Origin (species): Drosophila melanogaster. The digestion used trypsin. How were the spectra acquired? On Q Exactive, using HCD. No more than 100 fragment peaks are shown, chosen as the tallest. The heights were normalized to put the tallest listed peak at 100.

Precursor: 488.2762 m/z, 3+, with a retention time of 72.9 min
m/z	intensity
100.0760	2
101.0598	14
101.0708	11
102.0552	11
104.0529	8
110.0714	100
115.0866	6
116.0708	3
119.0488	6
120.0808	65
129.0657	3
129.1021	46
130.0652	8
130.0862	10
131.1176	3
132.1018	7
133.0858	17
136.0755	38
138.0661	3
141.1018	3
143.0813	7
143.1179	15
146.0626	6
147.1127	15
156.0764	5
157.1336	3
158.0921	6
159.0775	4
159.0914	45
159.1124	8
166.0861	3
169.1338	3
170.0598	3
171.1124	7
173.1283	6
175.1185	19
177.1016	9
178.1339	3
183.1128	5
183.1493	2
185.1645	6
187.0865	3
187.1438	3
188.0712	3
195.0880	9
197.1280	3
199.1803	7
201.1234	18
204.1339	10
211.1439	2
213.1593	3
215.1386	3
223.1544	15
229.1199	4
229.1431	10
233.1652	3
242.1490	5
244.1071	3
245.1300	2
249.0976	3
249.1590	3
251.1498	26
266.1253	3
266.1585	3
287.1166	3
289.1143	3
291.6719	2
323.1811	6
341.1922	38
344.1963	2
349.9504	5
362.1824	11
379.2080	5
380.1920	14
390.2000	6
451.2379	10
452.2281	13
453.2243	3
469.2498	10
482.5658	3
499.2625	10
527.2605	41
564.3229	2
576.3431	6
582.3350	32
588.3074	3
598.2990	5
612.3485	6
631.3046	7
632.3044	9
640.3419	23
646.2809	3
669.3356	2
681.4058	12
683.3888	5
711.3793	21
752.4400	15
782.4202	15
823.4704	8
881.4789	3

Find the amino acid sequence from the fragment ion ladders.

In neutral form, the 3+ precursor at m/z 488.2762 has a mass of 1461.807 Da.

y-ion series, C-terminus onward, starting at 19.018 (water plus a proton):
y1 147.1127: +128.0949 = K
y2 204.1339: +57.0212 = G
y3 341.1922: +137.0583 = H
y4 469.2498: +128.0576 = Q
y5 582.3350: +113.0852 = L/I
y6 681.4058: +99.0708 = V
y7 752.4400: +71.0342 = A
y8 823.4704: +71.0304 = A
From the end of the y ladder to the whole peptide (MH+): 639.34 = residues left unassigned

b ladder from the N-terminus, baseline proton = 1.007:
b2 251.1498: +250.1425 = possibly H + L/I (order not shown)
b3 380.1920: +129.0422 = E
b4 527.2605: +147.0685 = F
b5 640.3419: +113.0814 = L/I
b6 711.3793: +71.0374 = A
b7 782.4202: +71.0409 = A
b8 881.4789: +99.0587 = V

Combined: [250.1425]EFLAAVLQHGK. These steps give only the mass of each gap. I and L are not distinguished.

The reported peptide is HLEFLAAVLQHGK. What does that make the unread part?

The gap of 250.1425 is HL, calculated 250.143.
Total: 1461.809 Da calculated, 1461.807 Da from the precursor.

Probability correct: 99%
Fragment annotation:
147.1127: y1
204.1339: y2
341.1922: y3
469.2498: y4
582.3350: y5
291.6719: y5++
681.4058: y6
752.4400: y7
823.4704: y8
251.1498: b2
380.1920: b3
527.2605: b4
640.3419: b5
711.3793: b6
782.4202: b7
881.4789: b8
129.1021: y1-H2O
130.0862: y1-NH3
323.1811: y3-H2O
451.2379: y4-H2O
452.2281: y4-NH3
362.1824: b3-H2O
223.1544: a2
499.2625: a4
612.3485: a5
683.3888: a6
115.0866: internal-AA-CO
143.0813: internal-AA
143.1179: internal-AV-CO
171.1124: internal-AV
185.1645: internal-VL-CO
195.0880: internal-HG
213.1593: internal-VL
242.1490: internal-LQ
266.1253: internal-QH
379.2080: internal-LQH
390.2000: internal-LEF
101.0708: Imm-Q
102.0552: Imm-E
110.0714: Imm-H
120.0808: Imm-F